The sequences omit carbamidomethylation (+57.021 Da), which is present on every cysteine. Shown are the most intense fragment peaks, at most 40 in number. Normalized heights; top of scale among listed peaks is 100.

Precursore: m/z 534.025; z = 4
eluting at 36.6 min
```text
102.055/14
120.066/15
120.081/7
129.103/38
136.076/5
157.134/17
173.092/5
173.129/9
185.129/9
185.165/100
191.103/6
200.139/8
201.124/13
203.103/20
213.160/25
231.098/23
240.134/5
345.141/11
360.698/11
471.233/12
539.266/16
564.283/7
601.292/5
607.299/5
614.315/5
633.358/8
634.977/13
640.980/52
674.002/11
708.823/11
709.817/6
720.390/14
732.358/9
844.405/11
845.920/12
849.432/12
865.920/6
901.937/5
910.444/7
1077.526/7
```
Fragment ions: 120.066 (y1+ +T), 191.103 (y2+ +A), 633.358 (y6+), 720.390 (y7+ +S), 360.698 (y7++), 849.432 (y8+ +E), 1077.526 (y10+ +PM), 539.266 (y10++), 732.358 (y13++ +KEE), 845.920 (y15++ +NL), 564.283 (y15+++), 910.444 (y16++ +E), 607.299 (y16+++), 640.980 (y17+++ +T), 674.002 (y18+++ +V), 213.160 (b2+ +LV), 102.055 (y1-H2O+), 173.092 (y2-H2O+), 901.937 (y16-NH3++), 185.165 (a2+), 173.129 (internal-VT-CO), 200.139 (internal-KA), 201.124 (internal-VT), 203.103 (internal-TE-CO), 231.098 (internal-TE), 345.141 (internal-TEN)
Peptide call: LVTENLKEEPMESGKEKAT
Probability correct: 0.99
PTMs: none
Theoretical neutral mass: 2132.0671 Da
Backbone bonds with an ion: 11 of 18

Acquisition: Sample origin: Homo sapiens. Ion dissociation was performed by HCD.